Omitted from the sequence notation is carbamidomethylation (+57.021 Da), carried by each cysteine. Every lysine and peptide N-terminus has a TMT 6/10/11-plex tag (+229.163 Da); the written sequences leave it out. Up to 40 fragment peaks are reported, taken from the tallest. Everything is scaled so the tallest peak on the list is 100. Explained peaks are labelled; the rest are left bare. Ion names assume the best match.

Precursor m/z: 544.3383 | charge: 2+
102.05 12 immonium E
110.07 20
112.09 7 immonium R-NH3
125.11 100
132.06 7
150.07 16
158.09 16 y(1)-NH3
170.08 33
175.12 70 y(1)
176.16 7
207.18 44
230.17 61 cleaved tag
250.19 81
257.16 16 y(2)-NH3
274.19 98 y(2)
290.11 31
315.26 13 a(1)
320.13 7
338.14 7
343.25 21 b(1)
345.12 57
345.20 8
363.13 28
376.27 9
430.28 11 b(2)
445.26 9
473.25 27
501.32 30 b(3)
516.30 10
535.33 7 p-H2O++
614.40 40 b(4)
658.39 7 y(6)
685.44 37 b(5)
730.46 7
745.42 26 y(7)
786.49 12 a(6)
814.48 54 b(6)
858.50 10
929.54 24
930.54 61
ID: LSAIAEVR, probability 99%
Chemical formula: C45[13C]4H87N12[15N]O14
Calculated mass: 1086.6600 Da
Precursor error: +1.9 ppm
Cleavages seen: 7 of 7
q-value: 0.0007
Observed mass: 1086.662 Da
Order not fixed by the main ion series: none

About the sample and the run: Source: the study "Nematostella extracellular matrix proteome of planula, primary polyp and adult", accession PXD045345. Taxon: Nematostella vectensis. Sample details: material: decellularized mesoglea (extracellular matrix). Digestion protease: trypsin. The peptides were measured on Q Exactive.